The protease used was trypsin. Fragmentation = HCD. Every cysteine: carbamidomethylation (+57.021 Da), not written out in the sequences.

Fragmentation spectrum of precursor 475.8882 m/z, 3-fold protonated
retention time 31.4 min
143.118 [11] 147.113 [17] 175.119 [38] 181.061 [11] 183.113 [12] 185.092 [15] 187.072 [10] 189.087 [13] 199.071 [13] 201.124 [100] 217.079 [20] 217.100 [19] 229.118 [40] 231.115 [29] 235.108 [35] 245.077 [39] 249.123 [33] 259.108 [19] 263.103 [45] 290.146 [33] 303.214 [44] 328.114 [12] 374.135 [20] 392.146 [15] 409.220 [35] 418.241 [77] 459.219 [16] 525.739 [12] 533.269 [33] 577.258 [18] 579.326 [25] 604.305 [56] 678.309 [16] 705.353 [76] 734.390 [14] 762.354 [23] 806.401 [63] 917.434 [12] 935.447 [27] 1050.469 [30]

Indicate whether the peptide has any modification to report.
No modifications to list.

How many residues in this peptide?
The peptide is 12 residues long.

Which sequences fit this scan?
VEFDETTADDRK
Posterior probability: 99%
Competing matches: n/a

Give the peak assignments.
y1 147.113, y2 303.214, y3 418.241, y4 533.269, y5 604.305, y6 705.353, y7 806.401, y8 935.447, y9 1050.469, y9++ 525.739, b2 229.118, y8-H2O 917.434, y8-H2O++ 459.219, a2 201.124, int(AD) 187.072, int(FD-CO) 235.108, int(DE) 245.077, int(FD) 263.103, int(EFD-H2O) 374.135, int(EFD) 392.146

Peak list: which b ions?
b2.

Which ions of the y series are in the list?
y1, y2, y3, y4, y5, y6, y7, y8 and y9.